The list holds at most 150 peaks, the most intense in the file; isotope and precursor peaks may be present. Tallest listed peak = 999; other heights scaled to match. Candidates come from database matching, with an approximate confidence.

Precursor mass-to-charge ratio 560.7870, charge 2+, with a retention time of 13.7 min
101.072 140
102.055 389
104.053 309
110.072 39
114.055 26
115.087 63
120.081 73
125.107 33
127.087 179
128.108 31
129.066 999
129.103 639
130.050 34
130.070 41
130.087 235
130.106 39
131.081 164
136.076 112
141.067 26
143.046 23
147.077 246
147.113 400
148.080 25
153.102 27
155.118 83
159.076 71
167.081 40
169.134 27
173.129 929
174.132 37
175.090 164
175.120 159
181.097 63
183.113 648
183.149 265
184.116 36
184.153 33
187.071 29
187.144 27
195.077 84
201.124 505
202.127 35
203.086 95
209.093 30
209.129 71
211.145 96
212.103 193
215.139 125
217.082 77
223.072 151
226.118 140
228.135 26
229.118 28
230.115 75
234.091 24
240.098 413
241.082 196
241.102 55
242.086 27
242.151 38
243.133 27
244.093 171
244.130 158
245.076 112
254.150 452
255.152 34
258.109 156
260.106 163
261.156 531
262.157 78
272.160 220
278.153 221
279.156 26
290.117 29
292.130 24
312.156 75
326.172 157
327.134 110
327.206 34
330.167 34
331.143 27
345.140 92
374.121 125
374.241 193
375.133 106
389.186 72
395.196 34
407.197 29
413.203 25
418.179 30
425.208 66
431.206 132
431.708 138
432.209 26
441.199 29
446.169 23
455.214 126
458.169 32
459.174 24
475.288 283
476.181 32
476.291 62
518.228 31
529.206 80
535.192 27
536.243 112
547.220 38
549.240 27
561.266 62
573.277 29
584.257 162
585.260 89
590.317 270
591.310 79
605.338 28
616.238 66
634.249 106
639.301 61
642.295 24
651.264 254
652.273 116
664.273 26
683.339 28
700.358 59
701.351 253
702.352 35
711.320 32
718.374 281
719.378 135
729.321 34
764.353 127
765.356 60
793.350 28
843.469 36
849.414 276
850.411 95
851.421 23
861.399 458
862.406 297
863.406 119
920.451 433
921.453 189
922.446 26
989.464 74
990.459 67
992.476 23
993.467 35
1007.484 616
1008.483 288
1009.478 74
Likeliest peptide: ISAMQDTINK
Reliability: high
Competing matches: n/a
Mods: none
Cleavages seen: 9 of 9
From protein: Neurofilament light polypeptide (NEFL, P07196)
Protein positions: 344-353
Taxon: Homo sapiens
Measured neutral mass: 1119.559 Da
Stretches of unproven order: none
What each peak is: 147.113 (y1), 261.156 (y2), 374.241 (y3), 475.288 (y4), 590.317 (y5), 718.374 (y6), 849.414 (y7), 425.208 (y7^2), 920.451 (y8), 1007.484 (y9), 201.124 (b2), 272.160 (b3), 129.103 (y1-18), 130.087 (y1-17), 244.130 (y2-17), 700.358 (y6-18), 701.351 (y6-17), 989.464 (y9-18), 183.113 (b2-18), 254.150 (b3-18), 729.321 (b7-18), 173.129 (a2), 131.081 (internal SA-28), 141.067 (internal SA-18), 159.076 (internal SA), 175.090 (internal AM-28), 187.144 (internal TI-28), 203.086 (internal AM), 215.139 (internal TI), 217.082 (internal DT), 228.135 (internal IN), 244.093 (internal QD), 260.106 (internal MQ), 290.117 (internal SAM), 312.156 (internal DTI-18), 330.167 (internal DTI), 331.143 (internal AMQ), 345.140 (internal QDT), 375.133 (internal MQD), 418.179 (internal SAMQ), 446.169 (internal AMQD), 476.181 (internal MQDT), 101.072 (immonium Q), 104.053 (immonium M), 174.132 (a2 M+1), 184.116 (b2-18 M+1), 202.127 (b2 M+1), 255.152 (b3-18 M+1), 262.157 (y2 M+1), 476.291 (y4 M+1), 702.352 (y6-17 M+1), 719.378 (y6 M+1), 850.411 (y7 M+1), 851.421 (y7 M+2), 921.453 (y8 M+1), 1008.483 (y9 M+1), 1009.478 (y9 M+2)
Probably co-isolated: EQPLDEEMK/2 at m/z 559.75, with 258.109 (b2), 278.153 (y2), 407.197 (y3), 536.243 (y4), 651.264 (y5), 764.353 (y6), 861.399 (y7)

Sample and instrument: Material from Homo sapiens was analysed. Post-mortem brain tissue from a person with dementia was separated by ultracentrifugation into soluble and aggregated (amyloidal plaque) protein fractions to profile their proteomes and protein deamidation. Tryptic peptides of each preparation were fractionated by ERLIC and each fraction analysed by LC-MS/MS. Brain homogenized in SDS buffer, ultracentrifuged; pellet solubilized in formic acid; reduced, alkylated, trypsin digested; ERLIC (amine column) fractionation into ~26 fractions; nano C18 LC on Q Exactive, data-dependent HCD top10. Conditions of this sample: run type: fraction series; material: post-mortem brain tissue; clinical group: dementia; fraction: ERLIC fraction 14. Ion dissociation was performed by HCD.